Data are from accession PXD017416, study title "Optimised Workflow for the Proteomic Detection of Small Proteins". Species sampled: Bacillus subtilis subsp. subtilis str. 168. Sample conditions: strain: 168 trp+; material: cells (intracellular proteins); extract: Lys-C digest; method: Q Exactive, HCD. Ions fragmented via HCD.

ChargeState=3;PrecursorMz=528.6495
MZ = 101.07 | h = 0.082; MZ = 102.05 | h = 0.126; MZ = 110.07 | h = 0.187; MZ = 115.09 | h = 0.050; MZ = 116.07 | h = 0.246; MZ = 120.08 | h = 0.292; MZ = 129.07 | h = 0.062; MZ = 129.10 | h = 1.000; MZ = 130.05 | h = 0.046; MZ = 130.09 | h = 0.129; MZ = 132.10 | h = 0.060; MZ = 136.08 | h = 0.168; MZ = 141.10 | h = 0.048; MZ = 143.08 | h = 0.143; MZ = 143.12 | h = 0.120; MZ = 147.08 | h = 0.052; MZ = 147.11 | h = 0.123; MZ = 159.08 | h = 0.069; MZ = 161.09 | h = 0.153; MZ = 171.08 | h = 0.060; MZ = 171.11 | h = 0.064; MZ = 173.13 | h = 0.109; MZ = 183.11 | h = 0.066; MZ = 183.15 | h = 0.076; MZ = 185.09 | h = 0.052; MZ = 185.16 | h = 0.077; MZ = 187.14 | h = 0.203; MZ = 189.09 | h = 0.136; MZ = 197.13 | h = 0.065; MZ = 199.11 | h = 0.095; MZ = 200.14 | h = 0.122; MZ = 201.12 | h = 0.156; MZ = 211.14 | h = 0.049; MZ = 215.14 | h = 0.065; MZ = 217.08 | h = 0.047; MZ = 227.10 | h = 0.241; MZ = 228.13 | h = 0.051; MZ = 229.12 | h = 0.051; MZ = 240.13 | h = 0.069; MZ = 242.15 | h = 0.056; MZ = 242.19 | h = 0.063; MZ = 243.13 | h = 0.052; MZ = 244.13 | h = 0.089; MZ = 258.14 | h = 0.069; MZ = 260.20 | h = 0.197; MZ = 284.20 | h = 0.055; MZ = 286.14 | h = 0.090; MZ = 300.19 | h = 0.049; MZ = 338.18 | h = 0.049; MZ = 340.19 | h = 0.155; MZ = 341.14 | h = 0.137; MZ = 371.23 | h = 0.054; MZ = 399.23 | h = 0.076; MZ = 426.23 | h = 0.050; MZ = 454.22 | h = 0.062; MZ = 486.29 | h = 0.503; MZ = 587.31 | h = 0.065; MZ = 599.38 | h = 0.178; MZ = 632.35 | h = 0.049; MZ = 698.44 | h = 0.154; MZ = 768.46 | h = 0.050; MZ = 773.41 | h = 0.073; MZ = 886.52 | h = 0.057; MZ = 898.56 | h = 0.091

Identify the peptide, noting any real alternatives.
STGAAKAVSLVLPELK (prob. 99%)

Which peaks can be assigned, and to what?
immonium E = 102.05, y_1-H2O = 129.10, y_1-NH3 = 130.09, y_1 = 147.11, a_2 = 161.09, b_2-H2O = 171.08, b_2 = 189.09, int(AVS-H2O) = 240.13, y_2-H2O = 242.19, int(AVS) = 258.14, y_2 = 260.20, y_5 2+ = 300.19, int(LPE) = 340.19, y_3-H2O = 371.23, y_4 = 486.29, b_7 = 587.31, y_5 = 599.38, y_6 = 698.44, b_9 = 773.41, y_8 = 898.56

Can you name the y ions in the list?
y1, y2, y4, y5, y6 and y8.

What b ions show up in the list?
b2, b7 and b9.

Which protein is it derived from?
Glyceraldehyde-3-phosphate dehydrogenase 1 (gapA, P09124), residues 209 to 224.